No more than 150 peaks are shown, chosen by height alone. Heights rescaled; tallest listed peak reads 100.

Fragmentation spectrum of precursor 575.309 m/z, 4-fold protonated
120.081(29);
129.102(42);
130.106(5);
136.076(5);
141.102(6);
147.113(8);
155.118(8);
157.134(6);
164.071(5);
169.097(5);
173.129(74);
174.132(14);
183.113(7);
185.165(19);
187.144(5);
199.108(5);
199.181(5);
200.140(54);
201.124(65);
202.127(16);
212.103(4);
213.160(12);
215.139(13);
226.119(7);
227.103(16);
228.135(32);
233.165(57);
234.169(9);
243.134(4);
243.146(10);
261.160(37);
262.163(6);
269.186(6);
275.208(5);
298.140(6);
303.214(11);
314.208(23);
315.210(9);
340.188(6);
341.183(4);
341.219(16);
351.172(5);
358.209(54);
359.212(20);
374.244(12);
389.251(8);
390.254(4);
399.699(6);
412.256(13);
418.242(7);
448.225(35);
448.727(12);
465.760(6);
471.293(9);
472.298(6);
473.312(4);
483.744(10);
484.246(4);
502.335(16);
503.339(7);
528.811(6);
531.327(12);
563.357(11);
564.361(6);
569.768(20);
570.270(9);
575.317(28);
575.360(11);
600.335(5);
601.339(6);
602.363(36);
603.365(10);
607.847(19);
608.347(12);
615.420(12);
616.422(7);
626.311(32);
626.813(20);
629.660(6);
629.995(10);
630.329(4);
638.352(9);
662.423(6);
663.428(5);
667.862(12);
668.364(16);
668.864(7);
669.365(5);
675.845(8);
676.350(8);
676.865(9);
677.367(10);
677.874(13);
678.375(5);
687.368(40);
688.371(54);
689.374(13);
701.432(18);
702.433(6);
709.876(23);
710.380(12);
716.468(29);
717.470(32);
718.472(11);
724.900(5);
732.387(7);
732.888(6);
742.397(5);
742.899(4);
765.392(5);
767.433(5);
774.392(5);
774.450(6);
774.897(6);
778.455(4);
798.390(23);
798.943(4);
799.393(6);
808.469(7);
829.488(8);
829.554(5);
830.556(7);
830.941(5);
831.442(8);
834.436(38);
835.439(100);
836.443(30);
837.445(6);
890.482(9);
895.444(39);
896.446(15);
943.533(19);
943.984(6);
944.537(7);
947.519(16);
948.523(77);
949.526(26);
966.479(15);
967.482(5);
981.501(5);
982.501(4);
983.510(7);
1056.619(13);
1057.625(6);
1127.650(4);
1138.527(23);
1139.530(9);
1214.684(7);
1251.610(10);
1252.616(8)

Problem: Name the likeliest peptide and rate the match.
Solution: NIIAPELEGM[+15.9949]SALNQVAIDRK (confidence 0.99)

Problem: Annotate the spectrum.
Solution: 129.102 (y1-H2O), 130.106 (y1-H2O iso1), 147.113 (y1), 200.140 (a2), 228.135 (b2), 298.140 (APE internal), 303.214 (y2), 340.188 (PEL internal), 341.219 (b3), 412.256 (b4), 418.242 (y3), 528.811 (y9++), 531.327 (y4), 575.317 (precursor++++), 602.363 (y5), 603.365 (y5 iso1), 607.847 (y11++), 608.347 (y11++ iso1), 629.660 (y17+++), 629.995 (y17+++ iso1), 630.329 (y17+++ iso2), 638.352 (b6), 677.874 (y13-CH4SO++), 678.375 (y13-CH4SO++ iso1), 701.432 (y6), 702.433 (y6 iso1), 709.876 (y13++), 710.380 (y13++ iso1), 742.397 (y14-CH4SO++), 742.899 (y14-CH4SO++ iso1), 765.392 (y14-H2O++), 774.392 (y14++), 774.897 (y14++ iso1), 798.943 (y15-CH4SO++), 829.488 (y7), 830.941 (y15++), 831.442 (y15++ iso1), 943.533 (y8), 943.984 (y17++), 944.537 (y8 iso1), 1056.619 (y9), 1057.625 (y9 iso1), 1127.650 (y10), 1214.684 (y11)

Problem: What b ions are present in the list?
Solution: b2, b3, b4 and b6.